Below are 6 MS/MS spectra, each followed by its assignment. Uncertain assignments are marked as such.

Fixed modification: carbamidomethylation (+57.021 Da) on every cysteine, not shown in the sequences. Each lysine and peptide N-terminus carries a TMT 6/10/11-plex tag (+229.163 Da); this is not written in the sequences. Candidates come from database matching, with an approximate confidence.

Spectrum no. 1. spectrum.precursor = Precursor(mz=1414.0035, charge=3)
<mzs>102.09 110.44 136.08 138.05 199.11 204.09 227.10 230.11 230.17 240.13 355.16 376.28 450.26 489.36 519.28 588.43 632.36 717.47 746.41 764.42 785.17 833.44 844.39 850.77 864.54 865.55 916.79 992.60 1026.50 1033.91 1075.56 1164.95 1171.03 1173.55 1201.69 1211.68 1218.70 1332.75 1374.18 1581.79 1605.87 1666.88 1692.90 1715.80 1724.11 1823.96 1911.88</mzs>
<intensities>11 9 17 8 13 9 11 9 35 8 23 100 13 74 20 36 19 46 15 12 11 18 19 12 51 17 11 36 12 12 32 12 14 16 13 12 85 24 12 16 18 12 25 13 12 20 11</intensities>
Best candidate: YGS[Phospho]LNSLESTSSSGIGSYSTQMSGTDNPEQFEVLK with an M+1 precursor
ID confidence: highly likely
Other contenders: none in contention
Intensity explained: 69% | Bonds covered: 11 of 34
Peaks accounted for:
- 136.08: imm Y
- 199.11: internal PE-CO
- 227.10: internal PE
- 230.11: internal TQ
- 230.17: cleaved tag
- 355.16: internal PEQ
- 376.28: y1
- 450.26: b2
- 489.36: y2
- 519.28: b3-H3PO4
- 588.43: y3
- 632.36: b4-H3PO4
- 717.47: y4
- 746.41: b5-H3PO4
- 833.44: b6-H3PO4
- 844.39: b5
- 864.54: y5
- 992.60: y6
- 1075.56: b8-H3PO4
- 1173.55: b8
- 1218.70: y8
- 1332.75: y9

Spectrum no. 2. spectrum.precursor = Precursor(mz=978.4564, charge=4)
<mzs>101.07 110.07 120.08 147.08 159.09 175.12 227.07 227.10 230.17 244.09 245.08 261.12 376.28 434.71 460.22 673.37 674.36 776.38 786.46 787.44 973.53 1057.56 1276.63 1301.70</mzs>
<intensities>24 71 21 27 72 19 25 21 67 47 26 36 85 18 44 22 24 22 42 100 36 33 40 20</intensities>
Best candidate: DN[Deamidated]LTLWTSDMQGDGEEQNKEALQDVEDENQ
ID confidence: about even
Other contenders: none in contention
Peaks accounted for:
- 101.07: imm Q
- 147.08: y1
- 159.09: imm W
- 227.07: internal ED-H2O
- 230.17: cleaved tag
- 244.09: y2-NH3
- 245.08: internal ED
- 261.12: y2
- 460.22: b2
- 674.36: b4
- 787.44: b5
- 973.53: b6
- 1276.63: b9

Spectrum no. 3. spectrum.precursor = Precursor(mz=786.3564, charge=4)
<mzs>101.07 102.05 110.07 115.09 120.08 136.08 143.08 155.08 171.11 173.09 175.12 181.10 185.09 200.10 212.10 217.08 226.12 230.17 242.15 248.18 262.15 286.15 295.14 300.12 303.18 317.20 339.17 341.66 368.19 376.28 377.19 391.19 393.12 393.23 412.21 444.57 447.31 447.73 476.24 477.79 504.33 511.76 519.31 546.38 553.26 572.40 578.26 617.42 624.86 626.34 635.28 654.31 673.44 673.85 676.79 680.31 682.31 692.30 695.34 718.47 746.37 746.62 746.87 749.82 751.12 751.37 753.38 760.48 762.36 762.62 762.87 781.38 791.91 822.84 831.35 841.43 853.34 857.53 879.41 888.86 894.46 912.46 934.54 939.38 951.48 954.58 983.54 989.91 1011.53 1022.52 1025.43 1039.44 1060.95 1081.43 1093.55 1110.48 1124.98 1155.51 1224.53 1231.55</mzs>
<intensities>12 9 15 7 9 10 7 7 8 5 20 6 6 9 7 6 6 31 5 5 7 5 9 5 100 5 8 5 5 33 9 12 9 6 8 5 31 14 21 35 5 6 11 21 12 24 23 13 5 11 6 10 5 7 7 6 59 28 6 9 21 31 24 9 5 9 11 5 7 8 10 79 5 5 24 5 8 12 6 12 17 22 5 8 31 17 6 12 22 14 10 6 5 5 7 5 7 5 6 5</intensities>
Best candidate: YCEVLGAAATTDYN[Deamidated]NNHEGREEDQR
ID confidence: highly likely
Other contenders: YCEVLGAAATTDYNN[Deamidated]NHEGREEDQR (less likely)
Positional isomers that this scan does not fully resolve.
Intensity explained: 50% | Bonds covered: 18 of 24
Peaks accounted for (top candidate):
- 101.07: imm Q
- 102.05: imm E
- 110.07: imm H
- 115.09: internal AA-CO
- 136.08: imm Y
- 143.08: internal AA
- 155.08: internal AT-H2O
- 171.11: internal LG
- 173.09: internal AT
- 175.12: y1
- 200.10: internal GAA
- 217.08: internal TD
- 230.17: cleaved tag
- 242.15: internal LGA
- 286.15: y2-NH3
- 303.18: y2
- 393.23: b1
- 553.26: b2
- 578.26: y9++
- 635.28: y10++
- 654.31: a3
- 682.31: b3
- 692.30: y11++
- 749.82: y12++
- 753.38: a4
- 781.38: b4
- 822.84: y13-NH3++
- 831.35: y13++
- 888.86: y14++
- 894.46: b5
- 939.38: y15++
- 951.48: b6
- 989.91: y16++
- 1022.52: b7
- 1025.43: y17++
- 1060.95: y18++
- 1093.55: b8
- 1124.98: y20++
- 1155.51: y9

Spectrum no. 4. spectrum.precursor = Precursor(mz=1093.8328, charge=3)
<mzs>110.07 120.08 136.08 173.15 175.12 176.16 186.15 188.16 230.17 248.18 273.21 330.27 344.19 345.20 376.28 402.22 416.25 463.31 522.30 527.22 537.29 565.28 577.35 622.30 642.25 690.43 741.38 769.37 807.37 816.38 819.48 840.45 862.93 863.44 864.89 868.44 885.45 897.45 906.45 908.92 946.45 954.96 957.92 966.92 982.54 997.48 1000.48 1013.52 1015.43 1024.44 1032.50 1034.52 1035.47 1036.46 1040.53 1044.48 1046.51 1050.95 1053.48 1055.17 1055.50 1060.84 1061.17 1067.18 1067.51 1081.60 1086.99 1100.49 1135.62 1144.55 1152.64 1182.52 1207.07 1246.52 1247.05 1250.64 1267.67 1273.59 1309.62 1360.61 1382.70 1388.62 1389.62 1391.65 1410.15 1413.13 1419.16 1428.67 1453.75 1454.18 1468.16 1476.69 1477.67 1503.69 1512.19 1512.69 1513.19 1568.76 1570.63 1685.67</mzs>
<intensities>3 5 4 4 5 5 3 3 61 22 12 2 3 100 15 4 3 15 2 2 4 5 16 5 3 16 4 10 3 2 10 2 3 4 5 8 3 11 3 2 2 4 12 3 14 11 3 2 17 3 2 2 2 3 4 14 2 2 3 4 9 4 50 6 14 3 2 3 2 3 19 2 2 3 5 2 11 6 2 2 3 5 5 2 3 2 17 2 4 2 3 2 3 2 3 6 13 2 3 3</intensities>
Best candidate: N[Deamidated]GY[Phospho]GFVEFEDSRDADDAVYELNSK
ID confidence: highly likely
Other contenders: none in contention
Intensity explained: 52% | Bonds covered: 15 of 23 | From protein: Serine/arginine-rich splicing factor 6 (Srsf6, G3V6S8)
Peaks accounted for:
- 120.08: imm F
- 136.08: imm Y
- 230.17: cleaved tag
- 345.20: b1
- 376.28: y1
- 402.22: b2
- 463.31: y2
- 577.35: y3
- 690.43: y4
- 819.48: y5
- 862.93: y13++
- 863.44: y13++ isotope
- 897.45: y14-H2O++
- 906.45: y14++
- 954.96: y15-H2O++
- 982.54: y6
- 1061.17: parent-H3PO4+++
- 1081.60: y7
- 1135.62: y8-NH3
- 1152.64: y8
- 1207.07: y19-H2O++
- 1250.64: y9-NH3
- 1267.67: y9
- 1382.70: y10
- 1568.76: y12

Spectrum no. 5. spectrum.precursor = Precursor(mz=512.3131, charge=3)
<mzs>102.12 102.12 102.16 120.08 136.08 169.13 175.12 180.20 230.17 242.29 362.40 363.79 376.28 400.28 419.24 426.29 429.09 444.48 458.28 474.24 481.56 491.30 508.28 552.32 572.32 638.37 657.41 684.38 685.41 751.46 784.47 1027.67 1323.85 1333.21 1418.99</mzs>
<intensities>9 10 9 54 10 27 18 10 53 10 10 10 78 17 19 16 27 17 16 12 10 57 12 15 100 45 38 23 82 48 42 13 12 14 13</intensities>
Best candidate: LN[Deamidated]NLVLFDK
ID confidence: highly likely
Other contenders: none in contention
Intensity explained: 64% | Bonds covered: 7 of 8
Peaks accounted for:
- 120.08: imm F
- 230.17: cleaved tag
- 376.28: y1
- 458.28: b2
- 491.30: y2
- 572.32: b3
- 638.37: y3
- 657.41: a4
- 685.41: b4
- 751.46: y4
- 784.47: b5

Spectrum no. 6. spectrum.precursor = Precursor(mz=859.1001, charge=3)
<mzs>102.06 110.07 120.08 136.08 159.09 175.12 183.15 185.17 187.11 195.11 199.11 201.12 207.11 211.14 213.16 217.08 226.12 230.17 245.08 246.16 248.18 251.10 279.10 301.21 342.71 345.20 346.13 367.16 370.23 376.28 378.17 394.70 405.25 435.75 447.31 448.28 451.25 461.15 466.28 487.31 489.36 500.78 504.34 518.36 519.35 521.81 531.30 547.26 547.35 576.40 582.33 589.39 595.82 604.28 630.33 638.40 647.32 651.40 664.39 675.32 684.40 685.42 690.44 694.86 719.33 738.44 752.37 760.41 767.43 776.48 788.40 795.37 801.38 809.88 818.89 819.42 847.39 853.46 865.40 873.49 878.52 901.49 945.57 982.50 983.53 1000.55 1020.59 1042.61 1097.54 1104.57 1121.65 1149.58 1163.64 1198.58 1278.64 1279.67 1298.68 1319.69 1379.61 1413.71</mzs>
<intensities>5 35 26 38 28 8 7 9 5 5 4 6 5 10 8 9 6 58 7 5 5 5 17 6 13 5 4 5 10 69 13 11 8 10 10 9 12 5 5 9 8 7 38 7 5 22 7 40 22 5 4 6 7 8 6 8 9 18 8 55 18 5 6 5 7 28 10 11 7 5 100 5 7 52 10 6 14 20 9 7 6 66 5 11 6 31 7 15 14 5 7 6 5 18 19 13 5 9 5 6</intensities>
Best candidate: DSN[Deamidated]GAILVYDVTDEDSFQK
ID confidence: almost certain
Other contenders: none in contention
Intensity explained: 57% | Bonds covered: 16 of 18 | From protein: Ras-related protein Rab-21 (Rab21, Q6AXT5)
Peaks accounted for:
- 102.06: imm E
- 120.08: imm F
- 136.08: imm Y
- 185.17: internal LV-CO
- 201.12: internal VT
- 213.16: internal LV
- 217.08: internal TD
- 230.17: cleaved tag
- 245.08: internal DE
- 251.10: internal YD-CO
- 279.10: internal YD
- 345.20: b1
- 346.13: internal TDE
- 376.28: y1
- 378.17: internal VYD
- 461.15: internal TDED
- 487.31: y2-NH3
- 504.34: y2
- 547.26: b3
- 604.28: b4
- 647.32: a5
- 651.40: y3
- 675.32: b5
- 738.44: y4
- 760.41: a6
- 788.40: b6
- 853.46: y5
- 873.49: a7
- 901.49: b7
- 982.50: y6
- 983.53: b8-NH3
- 1000.55: b8
- 1097.54: y7
- 1198.58: y8
- 1278.64: b10

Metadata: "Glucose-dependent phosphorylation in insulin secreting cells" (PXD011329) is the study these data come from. Taxon: Rattus norvegicus. enzyme=trypsin. Acquisition was done on LTQ Orbitrap Elite.